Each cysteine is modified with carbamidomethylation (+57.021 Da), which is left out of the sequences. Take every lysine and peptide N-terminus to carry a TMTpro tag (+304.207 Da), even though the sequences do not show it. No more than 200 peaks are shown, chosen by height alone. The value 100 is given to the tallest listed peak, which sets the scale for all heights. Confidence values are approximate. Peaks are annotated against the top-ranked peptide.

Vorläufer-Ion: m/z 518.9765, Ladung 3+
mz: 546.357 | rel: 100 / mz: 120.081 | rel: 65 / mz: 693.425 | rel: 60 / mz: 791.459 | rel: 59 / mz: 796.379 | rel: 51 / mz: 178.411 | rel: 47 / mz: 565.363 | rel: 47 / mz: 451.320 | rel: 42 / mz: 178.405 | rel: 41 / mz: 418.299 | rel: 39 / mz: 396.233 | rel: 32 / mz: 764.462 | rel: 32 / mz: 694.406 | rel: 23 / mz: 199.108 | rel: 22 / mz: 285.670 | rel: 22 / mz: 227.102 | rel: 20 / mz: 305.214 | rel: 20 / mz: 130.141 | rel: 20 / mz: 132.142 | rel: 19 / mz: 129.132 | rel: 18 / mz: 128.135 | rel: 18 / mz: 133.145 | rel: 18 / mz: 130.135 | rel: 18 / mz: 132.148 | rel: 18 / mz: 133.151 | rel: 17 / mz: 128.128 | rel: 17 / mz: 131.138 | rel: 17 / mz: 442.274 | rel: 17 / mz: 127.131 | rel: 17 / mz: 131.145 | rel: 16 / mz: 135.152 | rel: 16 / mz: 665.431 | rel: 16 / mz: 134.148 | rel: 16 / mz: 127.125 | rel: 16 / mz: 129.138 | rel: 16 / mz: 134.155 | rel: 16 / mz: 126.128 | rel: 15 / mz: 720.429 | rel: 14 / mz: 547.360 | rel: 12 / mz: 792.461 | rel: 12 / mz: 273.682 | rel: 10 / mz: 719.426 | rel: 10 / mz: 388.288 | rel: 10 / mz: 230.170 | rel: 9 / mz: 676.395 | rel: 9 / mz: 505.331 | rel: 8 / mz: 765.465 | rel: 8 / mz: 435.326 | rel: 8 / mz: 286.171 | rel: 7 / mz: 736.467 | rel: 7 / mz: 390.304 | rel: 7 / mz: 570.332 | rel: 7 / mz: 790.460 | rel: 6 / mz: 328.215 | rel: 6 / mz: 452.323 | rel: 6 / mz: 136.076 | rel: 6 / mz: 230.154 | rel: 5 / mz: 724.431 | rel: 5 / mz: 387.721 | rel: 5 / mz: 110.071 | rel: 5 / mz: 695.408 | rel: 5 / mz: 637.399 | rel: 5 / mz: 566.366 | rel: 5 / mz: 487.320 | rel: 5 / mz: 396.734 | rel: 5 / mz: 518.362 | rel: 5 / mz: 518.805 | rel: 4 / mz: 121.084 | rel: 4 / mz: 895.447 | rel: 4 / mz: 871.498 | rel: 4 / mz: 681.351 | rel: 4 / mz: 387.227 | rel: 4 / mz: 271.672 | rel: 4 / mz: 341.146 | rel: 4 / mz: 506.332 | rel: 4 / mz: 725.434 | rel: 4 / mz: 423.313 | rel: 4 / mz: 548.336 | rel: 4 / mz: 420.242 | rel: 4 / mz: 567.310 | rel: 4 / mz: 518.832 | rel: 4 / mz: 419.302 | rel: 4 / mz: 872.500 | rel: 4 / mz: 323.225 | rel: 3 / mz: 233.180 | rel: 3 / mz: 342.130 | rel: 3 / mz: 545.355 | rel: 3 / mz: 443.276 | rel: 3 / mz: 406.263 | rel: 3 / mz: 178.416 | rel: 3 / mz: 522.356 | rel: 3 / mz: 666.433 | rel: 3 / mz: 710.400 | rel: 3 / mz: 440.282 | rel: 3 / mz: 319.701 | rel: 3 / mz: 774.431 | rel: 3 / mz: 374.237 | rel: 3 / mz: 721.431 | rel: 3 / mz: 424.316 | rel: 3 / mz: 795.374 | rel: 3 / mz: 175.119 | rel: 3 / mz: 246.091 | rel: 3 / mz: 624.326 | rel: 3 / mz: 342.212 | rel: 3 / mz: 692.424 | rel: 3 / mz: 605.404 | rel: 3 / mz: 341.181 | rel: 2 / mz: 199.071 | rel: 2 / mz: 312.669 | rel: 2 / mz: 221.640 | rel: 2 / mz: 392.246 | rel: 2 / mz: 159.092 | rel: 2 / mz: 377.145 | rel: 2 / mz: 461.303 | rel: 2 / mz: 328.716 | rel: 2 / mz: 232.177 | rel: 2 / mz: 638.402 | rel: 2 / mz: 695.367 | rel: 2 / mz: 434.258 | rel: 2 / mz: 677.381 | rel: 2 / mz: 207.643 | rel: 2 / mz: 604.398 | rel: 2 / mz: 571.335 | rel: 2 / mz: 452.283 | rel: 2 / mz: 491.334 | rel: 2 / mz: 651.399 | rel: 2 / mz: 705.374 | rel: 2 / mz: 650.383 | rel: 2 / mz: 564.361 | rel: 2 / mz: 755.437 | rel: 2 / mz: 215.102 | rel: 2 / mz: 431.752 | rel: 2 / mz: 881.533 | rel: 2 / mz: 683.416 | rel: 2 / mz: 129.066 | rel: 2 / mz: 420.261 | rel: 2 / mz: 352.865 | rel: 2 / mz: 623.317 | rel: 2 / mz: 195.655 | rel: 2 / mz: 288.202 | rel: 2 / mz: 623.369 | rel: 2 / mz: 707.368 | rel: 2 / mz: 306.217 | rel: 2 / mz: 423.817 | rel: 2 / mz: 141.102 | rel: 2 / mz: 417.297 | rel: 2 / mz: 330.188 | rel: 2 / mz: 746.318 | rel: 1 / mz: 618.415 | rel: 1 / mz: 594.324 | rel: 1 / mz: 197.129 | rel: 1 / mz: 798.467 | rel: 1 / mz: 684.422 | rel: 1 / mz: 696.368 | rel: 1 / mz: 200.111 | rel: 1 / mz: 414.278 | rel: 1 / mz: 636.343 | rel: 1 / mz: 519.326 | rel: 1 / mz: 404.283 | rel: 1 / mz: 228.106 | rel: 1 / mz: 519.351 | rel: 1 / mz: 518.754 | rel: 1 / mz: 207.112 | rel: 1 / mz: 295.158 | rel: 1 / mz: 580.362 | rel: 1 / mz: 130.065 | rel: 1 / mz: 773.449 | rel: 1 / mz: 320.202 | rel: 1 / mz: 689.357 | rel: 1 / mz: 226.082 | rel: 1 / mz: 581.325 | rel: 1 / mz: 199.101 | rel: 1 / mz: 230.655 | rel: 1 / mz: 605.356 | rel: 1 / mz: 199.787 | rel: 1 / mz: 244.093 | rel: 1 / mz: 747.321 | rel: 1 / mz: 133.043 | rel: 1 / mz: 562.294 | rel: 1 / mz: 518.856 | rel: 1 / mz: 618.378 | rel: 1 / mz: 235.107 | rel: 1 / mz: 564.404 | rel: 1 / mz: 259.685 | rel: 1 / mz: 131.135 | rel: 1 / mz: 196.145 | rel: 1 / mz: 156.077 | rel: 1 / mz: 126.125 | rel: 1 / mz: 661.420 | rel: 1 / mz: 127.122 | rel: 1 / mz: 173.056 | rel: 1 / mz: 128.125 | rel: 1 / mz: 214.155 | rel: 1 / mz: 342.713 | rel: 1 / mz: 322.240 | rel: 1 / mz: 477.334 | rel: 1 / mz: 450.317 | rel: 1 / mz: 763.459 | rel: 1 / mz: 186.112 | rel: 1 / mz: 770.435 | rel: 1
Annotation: 451.320 = y1 +K, 565.363 = y2 +N, 694.406 = y3 +E, 791.459 = y4 +P, 396.233 = y4++, 431.752 = y5++ +A, 418.299 = b1 +L, 546.357 = b2 +Q, 693.425 = b3 +F, 764.462 = b4 +A, 548.336 = y2-NH3, 677.381 = y3-NH3, 773.449 = y4-H2O, 774.431 = y4-NH3, 387.227 = y4-H2O++, 387.721 = y4-NH3++, 676.395 = b3-NH3, 390.304 = a1, 665.431 = a3, 736.467 = a4, 199.108 = internal PE-CO, 226.082 = internal EN-H2O, 227.102 = internal PE, 244.093 = internal EN, 341.146 = internal PEN, 120.081 = Imm-F, 305.214 = intact tag, 126.125 = reporter ion, 126.128 = reporter ion, 127.122 = reporter ion, 127.125 = reporter ion, 127.131 = reporter ion, 128.125 = reporter ion, 128.128 = reporter ion, 128.135 = reporter ion, 129.132 = reporter ion, 129.138 = reporter ion, 130.135 = reporter ion, 130.141 = reporter ion, 131.135 = reporter ion, 131.138 = reporter ion, 131.145 = reporter ion, 132.142 = reporter ion, 132.148 = reporter ion, 133.145 = reporter ion, 133.151 = reporter ion, 134.148 = reporter ion, 134.155 = reporter ion, 135.152 = reporter ion, 121.084 = Imm-F isotope, 200.111 = internal PE-CO isotope, 228.106 = internal PE isotope, 306.217 = intact tag isotope, 396.734 = y4++ isotope, 419.302 = b1 isotope, 452.323 = y1 isotope, 547.360 = b2 isotope, 566.366 = y2 isotope, 666.433 = a3 isotope, 695.408 = y3 isotope, 765.465 = b4 isotope, 792.461 = y4 isotope
Call: LQFAPENK
Confidence in the match: 0.99
Mods: only the fixed ones
Elemental formula: C59[13C]14H117N13[15N]4O19
Calculated monoisotopic mass: 1553.9063 Da
Mass error: +0.9 ppm
Matched intensity: 65%
Bonds covered: 7 of 7
Precursor neutral mass: 1553.908 Da
Cleavage: one end was not made by the enzyme

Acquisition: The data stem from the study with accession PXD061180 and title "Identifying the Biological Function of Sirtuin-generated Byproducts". The specimen is from Homo sapiens. Experimental condition: strain: HCT116; material: cell lysate; extract: soluble fraction after 48-58 °C heat gradient; multiplexed treatments: water control, O-acetyl-ADP-ribose, ADP-ribose, nicotinamide, NAD, AMP (1 mM each). Enzymatic digestion was performed using trypsin. For these measurements the instrument was Orbitrap Fusion Lumos and fragmentation was done by HCD.